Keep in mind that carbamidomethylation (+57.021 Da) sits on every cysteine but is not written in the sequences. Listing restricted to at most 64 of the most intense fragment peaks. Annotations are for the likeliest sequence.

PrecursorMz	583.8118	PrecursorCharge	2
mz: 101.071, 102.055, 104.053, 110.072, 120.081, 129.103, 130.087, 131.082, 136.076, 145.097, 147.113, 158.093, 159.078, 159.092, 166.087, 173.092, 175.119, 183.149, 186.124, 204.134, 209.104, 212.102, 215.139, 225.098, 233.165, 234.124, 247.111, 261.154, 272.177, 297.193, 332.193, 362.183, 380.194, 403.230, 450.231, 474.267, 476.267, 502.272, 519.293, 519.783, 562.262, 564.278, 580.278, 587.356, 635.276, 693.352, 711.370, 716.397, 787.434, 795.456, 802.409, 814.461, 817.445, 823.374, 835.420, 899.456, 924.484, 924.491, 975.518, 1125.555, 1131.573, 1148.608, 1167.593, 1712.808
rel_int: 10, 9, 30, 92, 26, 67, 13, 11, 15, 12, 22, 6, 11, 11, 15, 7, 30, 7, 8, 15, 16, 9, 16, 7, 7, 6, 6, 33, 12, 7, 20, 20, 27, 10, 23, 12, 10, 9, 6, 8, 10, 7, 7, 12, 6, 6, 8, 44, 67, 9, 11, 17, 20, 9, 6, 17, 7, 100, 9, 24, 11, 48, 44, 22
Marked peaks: 147.113 -> y1+; 204.134 -> y2+; 261.154 -> y3+; 332.193 -> y4+; 403.230 -> y5+; 474.267 -> y6+; 587.356 -> y7+; 716.397 -> y8+; 787.434 -> y9+; 924.491 -> y10+; 519.293 -> y11++; 380.194 -> b3+; 580.278 -> b5+; 693.352 -> b6+; 129.103 -> y1-H2O+; 130.087 -> y1-NH3+; 186.124 -> y2-H2O+; 362.183 -> b3-H2O+; 562.262 -> b5-H2O+; 102.055 -> a1+; 215.139 -> a2+; 209.104 -> internal-HA; 110.072 -> imm H
Candidate peptides: {"ELHAELAAAGGK": "confident, 99%"}
Precursor mass error: -0.1 ppm
Intensity explained: 53%
Source protein: FACT complex subunit (Tb03.5L5.860, Q580R3)
Protein positions: 455-466
Measured neutral mass: 1165.609 Da
Residues the ladder does not order: none

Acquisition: Sampled organism(s): Trypanosoma brucei. Conditions of this sample: material: cells; time: bloodstream form. enzyme=trypsin. The instrument in this experiment was Q Exactive. These are deconvoluted peaks, so an ion of higher charge, the precursor included, can appear at its 1+ m/z.